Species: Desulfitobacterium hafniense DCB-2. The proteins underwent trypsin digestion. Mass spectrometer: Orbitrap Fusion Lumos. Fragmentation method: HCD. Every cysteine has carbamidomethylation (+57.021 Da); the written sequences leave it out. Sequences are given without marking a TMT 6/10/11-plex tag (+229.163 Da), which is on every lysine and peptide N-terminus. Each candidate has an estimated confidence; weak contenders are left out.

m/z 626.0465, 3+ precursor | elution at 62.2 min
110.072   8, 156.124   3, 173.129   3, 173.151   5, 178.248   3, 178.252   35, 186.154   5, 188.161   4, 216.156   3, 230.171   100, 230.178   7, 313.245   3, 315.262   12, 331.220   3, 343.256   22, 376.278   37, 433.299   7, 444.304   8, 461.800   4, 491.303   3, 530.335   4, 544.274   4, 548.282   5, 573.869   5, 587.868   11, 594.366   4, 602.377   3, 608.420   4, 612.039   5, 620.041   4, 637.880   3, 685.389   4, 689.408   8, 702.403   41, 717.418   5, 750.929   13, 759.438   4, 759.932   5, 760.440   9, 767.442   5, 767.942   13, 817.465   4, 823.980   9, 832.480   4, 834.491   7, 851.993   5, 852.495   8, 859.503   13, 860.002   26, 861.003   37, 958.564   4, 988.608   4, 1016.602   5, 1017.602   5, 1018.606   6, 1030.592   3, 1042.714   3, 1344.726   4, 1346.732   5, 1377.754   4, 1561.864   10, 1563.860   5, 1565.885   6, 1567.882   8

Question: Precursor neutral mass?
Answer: 1875.118 Da, where the mass equals 3 times (m/z − 1.00728).

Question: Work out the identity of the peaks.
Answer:
- y1, 376.278
- y2, 491.303
- y4, 702.403
- y5 2+, 530.335
- y7 2+, 594.366
- y8 2+, 637.880
- y11 2+, 767.442
- b1, 343.256
- b2, 444.304
- b4, 602.377
- b5, 689.408
- b6, 760.440
- b7, 817.465
- b8 2+, 587.868
- b11 2+, 750.929
- a1, 315.262
- precursor-H2O 3+, 620.041
- whole tag, 230.171

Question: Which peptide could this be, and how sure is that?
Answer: LTGTSAGKPNDK
Assignment confidence: almost certain, 99%